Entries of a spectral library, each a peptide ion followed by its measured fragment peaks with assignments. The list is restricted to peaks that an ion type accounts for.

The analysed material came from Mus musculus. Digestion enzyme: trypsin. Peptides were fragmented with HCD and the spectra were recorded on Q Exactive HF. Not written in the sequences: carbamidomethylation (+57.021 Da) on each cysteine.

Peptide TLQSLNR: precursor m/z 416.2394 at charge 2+
- 112.0874 | 62 immonium R-17
- 157.1086 | 25 y1-18
- 158.0927 | 147 y1-17
- 173.1287 | 36 int SL-28
- 175.1192 | 825 y1
- 183.1131 | 49 int SL-18
- 187.1444 | 999 a2
- 197.1287 | 39 b2-18
- 198.0879 | 28 int QS-18
- 201.1237 | 51 int SL
- 214.1553 | 32 int LQ-28
- 215.1392 | 84 b2
- 216.0983 | 24 int QS
- 242.1502 | 101 int LQ
- 272.1357 | 100 y2-17
- 289.1621 | 87 y2
- 300.1667 | 71 y5-18(2+)
- 385.2207 | 32 y3-17
- 402.2465 | 86 y3
- 471.2679 | 27 y4-18
- 472.2525 | 22 y4-17
- 489.2786 | 348 y4
- 599.3268 | 138 y5-18
- 600.3093 | 184 y5-17
- 617.3376 | 491 y5
- 730.4212 | 25 y6
Reliability: confident